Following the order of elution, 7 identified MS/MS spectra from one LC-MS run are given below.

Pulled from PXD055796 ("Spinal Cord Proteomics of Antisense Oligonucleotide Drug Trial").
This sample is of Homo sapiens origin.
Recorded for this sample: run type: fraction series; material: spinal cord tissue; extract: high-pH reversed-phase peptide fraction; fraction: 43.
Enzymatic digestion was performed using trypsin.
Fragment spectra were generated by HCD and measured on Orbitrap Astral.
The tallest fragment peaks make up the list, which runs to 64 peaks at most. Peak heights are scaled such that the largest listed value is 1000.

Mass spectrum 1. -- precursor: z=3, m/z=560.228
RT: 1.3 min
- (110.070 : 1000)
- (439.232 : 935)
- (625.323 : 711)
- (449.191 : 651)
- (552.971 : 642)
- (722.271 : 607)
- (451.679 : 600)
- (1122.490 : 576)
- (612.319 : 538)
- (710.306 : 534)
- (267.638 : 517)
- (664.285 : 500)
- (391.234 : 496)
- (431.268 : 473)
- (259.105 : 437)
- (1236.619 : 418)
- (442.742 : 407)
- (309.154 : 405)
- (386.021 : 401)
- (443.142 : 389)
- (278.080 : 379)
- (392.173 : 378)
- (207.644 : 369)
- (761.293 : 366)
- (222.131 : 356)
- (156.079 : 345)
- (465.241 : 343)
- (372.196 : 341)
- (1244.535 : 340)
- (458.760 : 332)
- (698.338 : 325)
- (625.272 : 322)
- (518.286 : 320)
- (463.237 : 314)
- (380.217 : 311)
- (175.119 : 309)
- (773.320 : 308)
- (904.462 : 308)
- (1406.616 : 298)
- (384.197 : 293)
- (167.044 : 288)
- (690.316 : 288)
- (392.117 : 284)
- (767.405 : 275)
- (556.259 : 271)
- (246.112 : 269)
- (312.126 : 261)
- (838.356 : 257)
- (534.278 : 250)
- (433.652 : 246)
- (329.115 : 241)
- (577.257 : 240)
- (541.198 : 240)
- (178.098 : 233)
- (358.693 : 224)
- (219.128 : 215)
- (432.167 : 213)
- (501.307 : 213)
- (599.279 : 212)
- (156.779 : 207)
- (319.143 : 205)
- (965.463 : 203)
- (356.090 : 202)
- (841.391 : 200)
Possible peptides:
#1 [TMTpro]-C[Carbamidomethyl]C[Carbamidomethyl]M[Oxidation]ENSQGC[Carbamidomethyl]GR, 90%
Modified residues: a TMTpro tag on the N-terminus, carbamidomethylation on C1, carbamidomethylation on C2, oxidation on M3 and carbamidomethylation on C9 | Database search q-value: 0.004
Ion assignments: 175.12 -> y1 | 392.17 -> y3 | 449.19 -> y4 | 577.26 -> y5 | 664.29 -> y6 | 465.24 -> b1 | 625.27 -> b2 | 432.17 -> y4-NH3 | 761.29 -> y7-NH3

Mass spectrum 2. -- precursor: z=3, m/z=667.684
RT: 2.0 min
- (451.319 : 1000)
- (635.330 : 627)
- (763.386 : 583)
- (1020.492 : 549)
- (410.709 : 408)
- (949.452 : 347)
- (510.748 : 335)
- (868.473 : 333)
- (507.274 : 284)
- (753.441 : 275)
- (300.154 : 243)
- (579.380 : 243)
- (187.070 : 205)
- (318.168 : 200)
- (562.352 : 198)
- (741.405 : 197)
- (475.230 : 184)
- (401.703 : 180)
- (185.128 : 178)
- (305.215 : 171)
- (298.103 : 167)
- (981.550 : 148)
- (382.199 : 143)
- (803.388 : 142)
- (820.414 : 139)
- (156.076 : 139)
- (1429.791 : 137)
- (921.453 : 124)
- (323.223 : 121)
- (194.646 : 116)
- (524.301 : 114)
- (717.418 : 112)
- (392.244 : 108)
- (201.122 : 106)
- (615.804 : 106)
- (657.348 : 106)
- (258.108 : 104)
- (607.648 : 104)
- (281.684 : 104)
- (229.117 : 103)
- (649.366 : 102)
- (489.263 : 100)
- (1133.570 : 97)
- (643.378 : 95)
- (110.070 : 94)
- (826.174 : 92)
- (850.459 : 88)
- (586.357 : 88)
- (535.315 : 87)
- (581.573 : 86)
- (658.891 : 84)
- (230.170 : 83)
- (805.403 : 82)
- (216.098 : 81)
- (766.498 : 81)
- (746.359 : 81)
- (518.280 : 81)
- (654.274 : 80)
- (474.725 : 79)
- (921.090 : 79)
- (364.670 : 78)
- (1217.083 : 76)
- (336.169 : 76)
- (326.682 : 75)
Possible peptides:
#1 [TMTpro]-SDQQGEALDSSQK[TMTpro], 99%
Modified residues: a TMTpro tag on the N-terminus and a TMTpro tag on K13 | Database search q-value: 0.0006
Ion assignments: 451.32 -> y1 | 579.38 -> y2 | 753.44 -> y4 | 868.47 -> y5 | 981.55 -> y6 | 805.40 -> y12 2+ | 392.24 -> b1 | 507.27 -> b2 | 635.33 -> b3 | 763.39 -> b4 | 820.41 -> b5 | 949.45 -> b6 | 1020.49 -> b7 | 1133.57 -> b8 | 562.35 -> y2-NH3 | 281.68 -> y2-NH3 2+ | 850.46 -> y5-H2O | 518.28 -> y7-NH3 2+ | 489.26 -> b2-H2O | 746.36 -> b4-NH3 | 803.39 -> b5-NH3 | 921.45 -> a6 | 185.13 -> internal AL | 187.07 -> internal GE | 201.12 -> internal LD-CO | 216.10 -> internal SQ | 229.12 -> internal LD | 258.11 -> internal GEA | 300.15 -> internal ALD | 305.22 -> whole tag

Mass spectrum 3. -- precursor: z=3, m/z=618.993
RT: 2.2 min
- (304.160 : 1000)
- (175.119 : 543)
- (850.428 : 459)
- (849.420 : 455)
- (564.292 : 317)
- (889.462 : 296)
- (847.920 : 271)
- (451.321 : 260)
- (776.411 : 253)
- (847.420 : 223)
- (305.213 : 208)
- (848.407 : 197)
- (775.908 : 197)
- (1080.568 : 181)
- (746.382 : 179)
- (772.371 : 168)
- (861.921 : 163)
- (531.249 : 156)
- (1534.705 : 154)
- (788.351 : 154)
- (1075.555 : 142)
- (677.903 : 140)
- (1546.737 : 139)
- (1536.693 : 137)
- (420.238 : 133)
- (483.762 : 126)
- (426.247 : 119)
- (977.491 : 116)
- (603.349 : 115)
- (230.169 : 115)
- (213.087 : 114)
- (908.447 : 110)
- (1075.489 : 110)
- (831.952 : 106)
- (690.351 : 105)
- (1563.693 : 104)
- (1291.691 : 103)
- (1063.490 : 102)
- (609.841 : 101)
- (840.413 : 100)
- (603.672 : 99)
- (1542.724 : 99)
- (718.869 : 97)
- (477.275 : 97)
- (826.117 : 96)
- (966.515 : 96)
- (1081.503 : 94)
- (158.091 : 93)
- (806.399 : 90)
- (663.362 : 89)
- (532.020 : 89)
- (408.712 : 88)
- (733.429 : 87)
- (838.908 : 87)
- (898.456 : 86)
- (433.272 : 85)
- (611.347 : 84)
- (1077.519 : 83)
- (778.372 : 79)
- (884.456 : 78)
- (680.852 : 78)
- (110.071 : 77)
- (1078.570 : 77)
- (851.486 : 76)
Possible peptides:
#1 [TMTpro]-DGSPLDDK[TMTpro]DER, 99%
Modified residues: a TMTpro tag on the N-terminus and a TMTpro tag on K8 | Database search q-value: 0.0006
Ion assignments: 175.12 -> y1 | 304.16 -> y2 | 851.49 -> y4 | 426.25 -> y4 2+ | 966.52 -> y5 | 483.76 -> y5 2+ | 1291.69 -> y8 | 420.24 -> b1 | 564.29 -> b3 | 889.46 -> b6 | 776.41 -> b9 2+ | 158.09 -> y1-NH3 | 680.85 -> y9-H2O 2+ | 663.36 -> internal DDK[TMTpro] | 305.21 -> whole tag

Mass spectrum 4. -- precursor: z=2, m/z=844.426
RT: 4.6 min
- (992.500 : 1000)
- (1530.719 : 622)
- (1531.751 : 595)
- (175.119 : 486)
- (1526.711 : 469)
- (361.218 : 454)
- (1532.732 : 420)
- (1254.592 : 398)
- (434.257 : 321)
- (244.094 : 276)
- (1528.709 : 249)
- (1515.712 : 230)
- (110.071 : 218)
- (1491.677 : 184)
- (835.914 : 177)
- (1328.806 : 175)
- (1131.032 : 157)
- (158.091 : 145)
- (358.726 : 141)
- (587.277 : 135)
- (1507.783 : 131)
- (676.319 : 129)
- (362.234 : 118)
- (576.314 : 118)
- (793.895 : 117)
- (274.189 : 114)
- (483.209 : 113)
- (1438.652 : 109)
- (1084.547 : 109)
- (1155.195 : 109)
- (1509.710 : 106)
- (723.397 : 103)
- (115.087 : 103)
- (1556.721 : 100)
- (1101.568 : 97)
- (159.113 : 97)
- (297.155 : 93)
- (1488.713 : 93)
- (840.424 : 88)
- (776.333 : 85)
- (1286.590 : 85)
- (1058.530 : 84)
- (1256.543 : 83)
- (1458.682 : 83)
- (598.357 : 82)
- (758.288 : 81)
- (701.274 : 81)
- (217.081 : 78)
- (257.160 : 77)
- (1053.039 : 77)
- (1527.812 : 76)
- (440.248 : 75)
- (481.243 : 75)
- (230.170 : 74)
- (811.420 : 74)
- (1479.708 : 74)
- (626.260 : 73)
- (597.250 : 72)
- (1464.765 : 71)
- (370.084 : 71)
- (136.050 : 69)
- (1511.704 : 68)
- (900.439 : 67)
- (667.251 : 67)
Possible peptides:
#1 [TMTpro]-EFDSSTLNESVR, 99%
Modified residues: a TMTpro tag on the N-terminus | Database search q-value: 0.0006
Ion assignments: 175.12 -> y1 | 274.19 -> y2 | 361.22 -> y3 | 992.50 -> y9 | 1254.59 -> y11 | 434.26 -> b1 | 1084.55 -> b7 | 158.09 -> y1-NH3 | 257.16 -> y2-NH3 | 587.28 -> y5-NH3 | 835.91 -> prec-NH3 2+

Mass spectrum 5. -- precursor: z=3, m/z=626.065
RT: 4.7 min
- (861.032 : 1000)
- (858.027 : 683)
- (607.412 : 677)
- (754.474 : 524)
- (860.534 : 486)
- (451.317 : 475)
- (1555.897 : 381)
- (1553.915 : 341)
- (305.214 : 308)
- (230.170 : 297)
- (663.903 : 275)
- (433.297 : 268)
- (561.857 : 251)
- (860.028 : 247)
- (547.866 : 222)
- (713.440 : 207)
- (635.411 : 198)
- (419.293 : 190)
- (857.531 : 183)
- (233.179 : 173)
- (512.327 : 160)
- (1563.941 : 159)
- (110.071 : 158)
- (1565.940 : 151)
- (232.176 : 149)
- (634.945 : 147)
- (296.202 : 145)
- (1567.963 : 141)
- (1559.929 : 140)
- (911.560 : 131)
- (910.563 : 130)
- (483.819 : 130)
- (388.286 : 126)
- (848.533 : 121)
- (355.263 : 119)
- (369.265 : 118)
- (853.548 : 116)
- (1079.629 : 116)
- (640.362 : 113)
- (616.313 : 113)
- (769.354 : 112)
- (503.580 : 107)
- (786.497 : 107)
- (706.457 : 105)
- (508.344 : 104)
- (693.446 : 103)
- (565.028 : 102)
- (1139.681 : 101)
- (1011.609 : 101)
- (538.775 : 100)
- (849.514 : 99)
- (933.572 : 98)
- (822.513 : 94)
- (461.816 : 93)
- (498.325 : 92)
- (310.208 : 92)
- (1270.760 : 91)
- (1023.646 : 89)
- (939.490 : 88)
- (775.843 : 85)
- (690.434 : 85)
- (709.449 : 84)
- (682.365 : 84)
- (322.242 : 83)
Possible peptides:
#1 [TMTpro]-K[TMTpro]QTGVFGVK[TMTpro], 99%
Modified residues: a TMTpro tag on the N-terminus, a TMTpro tag on K1 and a TMTpro tag on K9 | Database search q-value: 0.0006
Ion assignments: 451.32 -> y1 | 607.41 -> y3 | 754.47 -> y4 | 853.55 -> y5 | 910.56 -> y6 | 1011.61 -> y7 | 1139.68 -> y8 | 369.27 -> b1 2+ | 433.30 -> b2 2+ | 483.82 -> b3 2+ | 1023.65 -> b4 | 512.33 -> b4 2+ | 561.86 -> b5 2+ | 663.90 -> b7 2+ | 713.44 -> b8 2+ | 848.53 -> b2-NH3 | 305.21 -> whole tag | 911.56 -> y6 iso1

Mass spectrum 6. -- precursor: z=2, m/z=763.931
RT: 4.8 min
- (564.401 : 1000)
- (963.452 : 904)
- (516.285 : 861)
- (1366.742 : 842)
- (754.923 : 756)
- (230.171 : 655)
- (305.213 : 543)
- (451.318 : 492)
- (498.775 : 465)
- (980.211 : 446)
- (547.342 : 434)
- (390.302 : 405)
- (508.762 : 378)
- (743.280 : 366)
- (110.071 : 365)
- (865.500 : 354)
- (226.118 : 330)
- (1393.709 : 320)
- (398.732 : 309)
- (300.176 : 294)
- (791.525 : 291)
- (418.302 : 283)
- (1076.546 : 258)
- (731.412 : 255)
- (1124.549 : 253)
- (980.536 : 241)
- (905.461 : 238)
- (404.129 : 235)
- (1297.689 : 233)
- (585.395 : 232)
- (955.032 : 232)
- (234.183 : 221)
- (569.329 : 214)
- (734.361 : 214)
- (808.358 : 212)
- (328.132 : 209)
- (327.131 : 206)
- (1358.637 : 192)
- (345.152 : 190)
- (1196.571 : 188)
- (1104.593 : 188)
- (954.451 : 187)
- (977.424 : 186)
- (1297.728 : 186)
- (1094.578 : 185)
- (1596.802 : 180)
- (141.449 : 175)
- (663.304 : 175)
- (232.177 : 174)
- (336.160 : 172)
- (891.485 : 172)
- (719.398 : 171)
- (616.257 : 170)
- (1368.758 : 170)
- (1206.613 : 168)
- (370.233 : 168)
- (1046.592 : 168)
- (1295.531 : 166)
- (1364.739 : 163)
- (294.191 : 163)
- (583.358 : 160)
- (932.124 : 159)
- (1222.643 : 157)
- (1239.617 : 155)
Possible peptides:
#1 [TMTpro]-IEDGEDLK[TMTpro], 95%
Modified residues: a TMTpro tag on the N-terminus and a TMTpro tag on K8 | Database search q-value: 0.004
Ion assignments: 451.32 -> y1 | 564.40 -> y2 | 865.50 -> y5 | 980.54 -> y6 | 418.30 -> b1 | 547.34 -> b2 | 719.40 -> b4 | 963.45 -> b6 | 1076.55 -> b7 | 390.30 -> a1 | 754.92 -> prec-H2O 2+ | 305.21 -> whole tag

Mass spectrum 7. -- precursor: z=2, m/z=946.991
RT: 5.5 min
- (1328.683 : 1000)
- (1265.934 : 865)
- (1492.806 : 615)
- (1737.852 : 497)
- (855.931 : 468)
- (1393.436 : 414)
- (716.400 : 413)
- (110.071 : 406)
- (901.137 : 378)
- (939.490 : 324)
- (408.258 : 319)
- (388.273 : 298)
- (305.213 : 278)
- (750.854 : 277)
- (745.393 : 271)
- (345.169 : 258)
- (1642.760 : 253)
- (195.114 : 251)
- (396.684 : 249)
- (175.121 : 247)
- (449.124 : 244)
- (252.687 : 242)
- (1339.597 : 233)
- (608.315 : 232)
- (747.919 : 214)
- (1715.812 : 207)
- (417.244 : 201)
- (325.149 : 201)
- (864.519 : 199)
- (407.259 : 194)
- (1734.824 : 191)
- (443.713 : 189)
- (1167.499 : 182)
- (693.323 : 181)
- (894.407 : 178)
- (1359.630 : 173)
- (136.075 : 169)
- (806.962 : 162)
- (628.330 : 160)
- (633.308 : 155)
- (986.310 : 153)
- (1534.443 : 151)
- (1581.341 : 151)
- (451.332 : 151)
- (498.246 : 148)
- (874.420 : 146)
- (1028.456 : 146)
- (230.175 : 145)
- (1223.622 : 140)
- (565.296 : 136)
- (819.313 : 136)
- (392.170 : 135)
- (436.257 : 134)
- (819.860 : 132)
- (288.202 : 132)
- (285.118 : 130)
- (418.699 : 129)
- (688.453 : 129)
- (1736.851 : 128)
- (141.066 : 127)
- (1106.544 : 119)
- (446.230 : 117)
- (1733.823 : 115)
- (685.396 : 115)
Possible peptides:
#1 [TMTpro]-MEPAASSQAAVEELR, 99%
Modified residues: a TMTpro tag on the N-terminus | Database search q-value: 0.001
Ion assignments: 175.12 -> y1 | 288.20 -> y2 | 417.24 -> y3 | 716.40 -> y6 | 1328.68 -> y13 | 436.26 -> b1 | 565.30 -> b2 | 1106.54 -> b8 | 628.33 -> y5-NH3 | 408.26 -> a1 | 305.21 -> whole tag